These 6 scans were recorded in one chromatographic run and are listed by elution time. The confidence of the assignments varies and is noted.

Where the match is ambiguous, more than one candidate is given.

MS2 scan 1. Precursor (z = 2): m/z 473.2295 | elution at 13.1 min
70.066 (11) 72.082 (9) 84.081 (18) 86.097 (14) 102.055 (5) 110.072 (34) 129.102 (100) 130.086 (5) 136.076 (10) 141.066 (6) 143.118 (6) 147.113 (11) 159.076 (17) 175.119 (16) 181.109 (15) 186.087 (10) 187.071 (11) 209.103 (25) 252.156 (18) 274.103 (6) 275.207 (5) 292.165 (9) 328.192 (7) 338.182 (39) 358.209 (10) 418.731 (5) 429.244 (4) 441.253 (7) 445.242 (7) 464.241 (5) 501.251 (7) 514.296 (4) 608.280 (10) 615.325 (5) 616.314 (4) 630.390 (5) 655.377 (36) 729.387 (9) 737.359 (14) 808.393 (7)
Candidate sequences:
1) HAGGVADYR [0.99]
Ion assignments: 72.082 is immonium V | 110.072 is immonium H | 136.076 is immonium Y | 175.119 is y1 | 181.109 is a2 | 186.087 is internal-AGG | 209.103 is b2 | 338.182 is y2 | 608.280 is b7 | 737.359 is y7 | 808.393 is y8

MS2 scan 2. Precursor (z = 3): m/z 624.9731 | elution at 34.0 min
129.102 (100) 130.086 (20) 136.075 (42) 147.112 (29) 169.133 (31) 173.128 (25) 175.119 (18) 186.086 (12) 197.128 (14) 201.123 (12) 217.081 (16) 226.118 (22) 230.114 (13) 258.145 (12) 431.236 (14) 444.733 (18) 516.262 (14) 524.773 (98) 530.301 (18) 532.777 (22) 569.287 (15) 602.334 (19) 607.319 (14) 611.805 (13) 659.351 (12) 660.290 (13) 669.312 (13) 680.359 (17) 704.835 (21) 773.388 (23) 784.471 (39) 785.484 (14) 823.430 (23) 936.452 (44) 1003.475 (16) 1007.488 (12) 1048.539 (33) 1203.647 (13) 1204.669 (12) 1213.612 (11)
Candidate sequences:
1) TDSNKNPLDAHYEQLK [0.90]
Ion assignments: 129.102 is y1-H2O | 130.086 is y1-NH3 | 136.075 is immonium Y | 147.112 is y1 | 217.081 is b2 | 444.733 is y7^2 | 607.319 is y10^2 | 660.290 is b6 | 680.359 is y5 | 1003.475 is y8 | 1213.612 is y10
Looks chimeric with: EQGC(cam)SDGTVYNEVQQR [z=3] - 175.119 is y1 | 431.236 is y3 | 530.301 is y4 | 773.388 is y6 | 936.452 is y7

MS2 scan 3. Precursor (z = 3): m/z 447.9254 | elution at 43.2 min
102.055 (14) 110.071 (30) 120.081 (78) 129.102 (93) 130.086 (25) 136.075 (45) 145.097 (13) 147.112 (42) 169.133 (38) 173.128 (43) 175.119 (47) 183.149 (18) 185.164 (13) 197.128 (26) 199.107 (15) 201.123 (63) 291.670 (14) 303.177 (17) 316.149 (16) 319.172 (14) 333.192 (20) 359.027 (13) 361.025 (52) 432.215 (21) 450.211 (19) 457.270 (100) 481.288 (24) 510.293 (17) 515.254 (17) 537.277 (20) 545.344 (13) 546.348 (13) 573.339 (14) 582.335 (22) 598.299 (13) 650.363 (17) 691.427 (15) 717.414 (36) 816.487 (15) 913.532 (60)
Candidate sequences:
1) LSDIPVAEKLEK [0.99]
Ion assignments: 102.055 is immonium E | 129.102 is y1-H2O | 130.086 is y1-NH3 | 147.112 is y1 | 173.128 is a2 | 201.123 is b2 | 316.149 is b3 | 457.270 is y8^2 | 717.414 is y6 | 816.487 is y7 | 913.532 is y8
Looks chimeric with: RPAGVPLIYQAR [z=3] - 175.119 is y1 | 481.288 is b5 | 537.277 is y4 | 650.363 is y5 | 691.427 is b7

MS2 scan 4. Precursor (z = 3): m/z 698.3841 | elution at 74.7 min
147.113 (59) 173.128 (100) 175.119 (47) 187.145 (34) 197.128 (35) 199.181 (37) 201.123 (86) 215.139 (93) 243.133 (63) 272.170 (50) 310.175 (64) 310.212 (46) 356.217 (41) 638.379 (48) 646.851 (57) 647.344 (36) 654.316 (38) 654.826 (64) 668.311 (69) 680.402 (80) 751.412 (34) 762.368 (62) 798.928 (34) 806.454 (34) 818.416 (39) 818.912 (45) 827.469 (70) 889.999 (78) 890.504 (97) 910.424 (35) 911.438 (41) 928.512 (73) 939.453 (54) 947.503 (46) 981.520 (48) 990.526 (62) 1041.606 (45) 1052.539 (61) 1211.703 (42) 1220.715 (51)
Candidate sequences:
1) ISSEVQHTGILTFGTLVYK [0.99]
Ion assignments: 147.113 is y1 | 173.128 is a2 | 201.123 is b2 | 310.175 is y2 | 680.402 is y6 | 827.469 is y7 | 928.512 is y8 | 939.453 is b9 | 981.520 is y18-H2O^2 | 990.526 is y18^2 | 1041.606 is y9 | 1052.539 is b10 | 1211.703 is y11

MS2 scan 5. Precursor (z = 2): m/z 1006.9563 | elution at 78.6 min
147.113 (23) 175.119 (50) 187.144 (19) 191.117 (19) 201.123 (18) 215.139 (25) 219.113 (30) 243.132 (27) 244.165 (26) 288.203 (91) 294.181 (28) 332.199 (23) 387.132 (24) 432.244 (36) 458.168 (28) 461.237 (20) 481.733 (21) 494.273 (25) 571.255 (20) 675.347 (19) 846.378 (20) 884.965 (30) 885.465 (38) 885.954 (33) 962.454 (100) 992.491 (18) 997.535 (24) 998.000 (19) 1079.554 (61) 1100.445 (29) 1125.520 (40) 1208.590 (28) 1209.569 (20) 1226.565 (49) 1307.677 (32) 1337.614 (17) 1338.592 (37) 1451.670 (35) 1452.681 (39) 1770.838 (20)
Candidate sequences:
1) SGMNNFDRLSTDSFFFK [0.60]
Ion assignments: 147.113 is y1 | 294.181 is y2 | 675.347 is y5 | 1338.592 is b12

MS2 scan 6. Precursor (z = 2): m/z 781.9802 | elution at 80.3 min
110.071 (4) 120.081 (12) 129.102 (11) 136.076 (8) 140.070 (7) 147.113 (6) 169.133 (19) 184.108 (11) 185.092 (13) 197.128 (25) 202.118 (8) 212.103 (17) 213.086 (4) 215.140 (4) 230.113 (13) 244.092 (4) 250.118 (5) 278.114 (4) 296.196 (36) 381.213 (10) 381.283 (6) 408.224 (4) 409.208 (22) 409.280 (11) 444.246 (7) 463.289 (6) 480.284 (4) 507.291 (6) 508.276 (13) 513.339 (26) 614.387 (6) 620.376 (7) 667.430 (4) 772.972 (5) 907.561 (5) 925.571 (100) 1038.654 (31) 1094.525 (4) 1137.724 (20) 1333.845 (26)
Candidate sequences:
1) QTPVVLPTLTPVGLK [0.99]
Ion assignments: 129.102 is y1-H2O | 147.113 is y1 | 169.133 is internal-PV-CO | 197.128 is internal-PV | 202.118 is a2 | 212.103 is b2-H2O | 213.086 is b2-NH3 | 215.140 is internal-TL | 230.113 is b2 | 296.196 is internal-PVV | 408.224 is b4-H2O | 409.208 is b4-NH3 | 409.280 is internal-PVVL | 463.289 is y9^2 | 507.291 is b5-H2O | 508.276 is b5-NH3 | 513.339 is y5 | 614.387 is y6 | 620.376 is b6-H2O | 667.430 is y13^2 | 772.972 is parent-H2O^2 | 907.561 is y9-H2O | 925.571 is y9 | 1038.654 is y10 | 1137.724 is y11 | 1333.845 is y13

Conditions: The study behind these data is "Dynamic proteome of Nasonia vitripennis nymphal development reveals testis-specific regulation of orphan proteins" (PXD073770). The sample derives from Nasonia vitripennis. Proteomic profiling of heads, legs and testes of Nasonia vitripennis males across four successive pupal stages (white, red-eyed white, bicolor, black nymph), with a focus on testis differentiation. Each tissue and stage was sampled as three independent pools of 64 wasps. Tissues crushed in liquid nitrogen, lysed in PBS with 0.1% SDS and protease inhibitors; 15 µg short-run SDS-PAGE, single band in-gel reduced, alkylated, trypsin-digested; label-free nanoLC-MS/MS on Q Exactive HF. Protease used: trypsin. MS used: Q Exactive HF.